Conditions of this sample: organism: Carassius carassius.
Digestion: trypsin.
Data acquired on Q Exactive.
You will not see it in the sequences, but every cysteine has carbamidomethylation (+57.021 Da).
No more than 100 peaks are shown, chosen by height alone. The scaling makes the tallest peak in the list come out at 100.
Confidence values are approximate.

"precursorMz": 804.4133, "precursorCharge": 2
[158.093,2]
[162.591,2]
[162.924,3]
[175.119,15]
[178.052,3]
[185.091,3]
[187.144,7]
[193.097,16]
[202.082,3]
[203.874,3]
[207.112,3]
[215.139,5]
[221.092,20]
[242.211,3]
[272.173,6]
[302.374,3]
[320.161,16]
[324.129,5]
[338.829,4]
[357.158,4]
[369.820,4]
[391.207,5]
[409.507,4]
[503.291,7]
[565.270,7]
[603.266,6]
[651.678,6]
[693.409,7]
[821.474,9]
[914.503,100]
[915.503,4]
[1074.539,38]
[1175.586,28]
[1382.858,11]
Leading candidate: GYVLTCPSNLGTGLR
Confidence: 99%
Modifications: only the fixed ones; Calculated monoisotopic mass: 1606.8137 Da; Explained intensity: 73%; Observed mass: 1606.812 Da; Termini: one end was not made by the enzyme; Residues whose order the peaks leave open: G1-Y2, P7-L10, G11-L14
Labelled peaks:
  914.503 y9
  1074.539 y10
  1175.586 y11
  221.092 b2
  320.161 b3
  193.097 a2
  175.119 y1
  187.144 int LT-CO
  503.291 y5
  215.139 int LT
  915.503 y9 iso1
  185.091 int PS
  202.082 int SN
  158.093 y1-NH3